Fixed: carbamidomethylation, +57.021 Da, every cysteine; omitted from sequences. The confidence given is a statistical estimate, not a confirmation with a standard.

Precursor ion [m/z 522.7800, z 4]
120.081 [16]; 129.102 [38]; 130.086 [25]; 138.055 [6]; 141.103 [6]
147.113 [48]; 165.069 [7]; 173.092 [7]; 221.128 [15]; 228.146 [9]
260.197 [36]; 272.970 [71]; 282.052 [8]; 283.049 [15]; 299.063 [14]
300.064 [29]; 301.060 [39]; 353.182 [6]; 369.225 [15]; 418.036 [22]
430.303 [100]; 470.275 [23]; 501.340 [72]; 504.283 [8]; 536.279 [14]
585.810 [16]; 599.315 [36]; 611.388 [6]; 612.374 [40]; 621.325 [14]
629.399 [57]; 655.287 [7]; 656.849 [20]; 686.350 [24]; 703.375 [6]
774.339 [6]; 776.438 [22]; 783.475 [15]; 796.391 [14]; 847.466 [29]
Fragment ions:
| m/z | ion |
|---|---|
| 430.303 | y(4) |
| 501.340 | y(5) |
| 629.399 | y(6) |
| 147.113 | y(1) |
| 612.374 | y(6)-NH3 |
| 129.102 | y(1)-H2O |
| 260.197 | y(2) |
| 599.315 | b(5) |
| 847.466 | y(8) |
| 130.086 | y(1)-NH3 |
| 686.350 | b(6) |
| 470.275 | b(4) |
| 776.438 | y(7) |
| 656.849 | b(12)(2+) |
| 585.810 | b(10)(2+) |
| 783.475 | y(8)-CH4SO |
| 536.279 | b(9)(2+) |
| 621.325 | b(11)(2+) |
| 228.146 | b(2) |
Proposed sequence: ARLEESKEQVAAM[Oxidation]QAGLLK
Estimated probability: 0.90
Alternative assignments: none found
Formula: C88H154N26O30S; Intensity explained: 66%; Cleavages seen: 13 of 18; Protein: E3 ubiquitin-protein ligase HECTD3 (HECTD3, Q5T447); Observed mass: 2087.091 Da

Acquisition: Sample origin: Homo sapiens. Proteins were cut into peptides with trypsin. The peptide ions were fragmented by HCD.